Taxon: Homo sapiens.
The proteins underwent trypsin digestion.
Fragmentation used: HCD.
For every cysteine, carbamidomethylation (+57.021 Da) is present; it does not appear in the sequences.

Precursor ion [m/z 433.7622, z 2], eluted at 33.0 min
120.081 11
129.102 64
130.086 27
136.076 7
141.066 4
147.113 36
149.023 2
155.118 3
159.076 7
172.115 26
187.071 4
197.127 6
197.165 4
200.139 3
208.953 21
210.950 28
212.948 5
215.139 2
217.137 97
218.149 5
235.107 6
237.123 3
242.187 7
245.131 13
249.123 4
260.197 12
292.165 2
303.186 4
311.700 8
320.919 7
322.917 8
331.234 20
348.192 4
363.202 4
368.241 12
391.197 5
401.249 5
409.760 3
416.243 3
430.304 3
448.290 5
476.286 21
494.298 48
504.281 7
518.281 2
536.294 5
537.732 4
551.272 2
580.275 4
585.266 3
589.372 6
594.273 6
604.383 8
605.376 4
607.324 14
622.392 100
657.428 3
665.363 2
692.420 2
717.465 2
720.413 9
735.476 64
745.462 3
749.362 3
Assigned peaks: y1 +K (147.113), y2 +L (260.197), y3 +A (331.234), y4 +Y (494.298), y5 +K (622.392), y5++ (311.700), y6 +L (735.476), y6++ (368.241), b2 +ML (245.131), b4 +KY (536.294), b5 +A (607.324), b6 +L (720.413), y1-H2O (129.102), y1-NH3 (130.086), y2-H2O (242.187), y4-H2O (476.286), y5-NH3++ (303.186), b4-H2O (518.281), a2 (217.137), a6 (692.420), internal-YA (235.107), internal-KY (292.165), internal-YAL (348.192), internal-KYA (363.202), imm. Y (136.076)
ID: MLKYALK - firm
Intensity explained: 72%
Species: Homo sapiens
Residues the ladder does not order: none